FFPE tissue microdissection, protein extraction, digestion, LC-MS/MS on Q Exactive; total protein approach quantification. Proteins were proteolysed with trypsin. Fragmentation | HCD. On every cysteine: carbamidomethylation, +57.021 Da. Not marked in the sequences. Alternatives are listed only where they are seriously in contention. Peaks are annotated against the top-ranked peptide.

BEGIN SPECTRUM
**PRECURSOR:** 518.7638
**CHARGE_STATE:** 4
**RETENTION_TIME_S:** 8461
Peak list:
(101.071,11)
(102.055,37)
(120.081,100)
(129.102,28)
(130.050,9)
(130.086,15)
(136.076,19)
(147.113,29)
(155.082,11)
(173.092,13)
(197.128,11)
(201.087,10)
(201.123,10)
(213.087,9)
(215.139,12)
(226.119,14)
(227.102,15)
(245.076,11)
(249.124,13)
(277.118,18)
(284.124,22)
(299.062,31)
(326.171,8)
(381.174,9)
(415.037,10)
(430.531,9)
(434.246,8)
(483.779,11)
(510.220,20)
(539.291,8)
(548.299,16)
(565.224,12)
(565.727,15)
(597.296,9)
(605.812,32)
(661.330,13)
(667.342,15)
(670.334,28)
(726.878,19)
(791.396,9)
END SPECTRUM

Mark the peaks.
m/z 101.071: Q immonium
m/z 102.055: a1
m/z 120.081: F immonium
m/z 129.102: y1-H2O
m/z 130.086: y1-NH3
m/z 147.113: y1
m/z 197.128: int(TI-H2O)
m/z 213.087: b2-H2O
m/z 215.139: int(TI)
m/z 245.076: int(ED)
m/z 249.124: int(FE-CO)
m/z 277.118: int(FE)
m/z 326.171: b3-H2O
m/z 434.246: y7++
m/z 483.779: y8++
m/z 539.291: y9-H2O++
m/z 548.299: y9++
m/z 597.296: y10-NH3++
m/z 605.812: y10++
m/z 661.330: y11-H2O++
m/z 670.334: y11++
m/z 726.878: y12++
m/z 791.396: y13++

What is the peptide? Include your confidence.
{"ETIFELEDEVEQHRAVK": "99%"}

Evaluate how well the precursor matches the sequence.
From the calculated m/z, 518.7628, an error of +1.9 ppm follows.

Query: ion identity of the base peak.
m/z 120.081 is identified as F immonium, representing the immonium ion of phenylalanine.

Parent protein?
Cytospin-A (SPECC1L, Q69YQ0), residues 688 to 704.

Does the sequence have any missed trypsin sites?
Uncut after R14; total 1.